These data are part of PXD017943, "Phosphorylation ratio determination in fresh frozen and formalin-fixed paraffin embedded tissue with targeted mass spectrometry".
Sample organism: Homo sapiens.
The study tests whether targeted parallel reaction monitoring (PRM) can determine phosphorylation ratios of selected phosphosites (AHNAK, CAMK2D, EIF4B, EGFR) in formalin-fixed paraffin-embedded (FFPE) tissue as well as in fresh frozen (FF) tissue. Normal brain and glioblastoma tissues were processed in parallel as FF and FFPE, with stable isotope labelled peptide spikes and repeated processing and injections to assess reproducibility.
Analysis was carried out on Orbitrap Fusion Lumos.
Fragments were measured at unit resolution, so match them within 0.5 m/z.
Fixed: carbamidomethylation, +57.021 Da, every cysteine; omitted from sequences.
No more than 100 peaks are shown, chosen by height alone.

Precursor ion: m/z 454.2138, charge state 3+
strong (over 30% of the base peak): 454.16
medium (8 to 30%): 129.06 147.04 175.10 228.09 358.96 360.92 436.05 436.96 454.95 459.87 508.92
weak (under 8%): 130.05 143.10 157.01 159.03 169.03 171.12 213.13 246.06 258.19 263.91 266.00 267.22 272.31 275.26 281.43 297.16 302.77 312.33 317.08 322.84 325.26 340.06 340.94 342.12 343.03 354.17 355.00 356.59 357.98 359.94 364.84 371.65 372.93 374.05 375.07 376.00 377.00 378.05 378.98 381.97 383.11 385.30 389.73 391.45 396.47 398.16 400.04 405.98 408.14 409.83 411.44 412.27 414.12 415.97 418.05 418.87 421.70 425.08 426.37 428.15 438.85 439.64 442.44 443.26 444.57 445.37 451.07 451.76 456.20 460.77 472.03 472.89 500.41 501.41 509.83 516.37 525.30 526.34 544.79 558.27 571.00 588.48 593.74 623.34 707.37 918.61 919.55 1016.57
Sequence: no confident match
Neutral mass: 1359.620 Da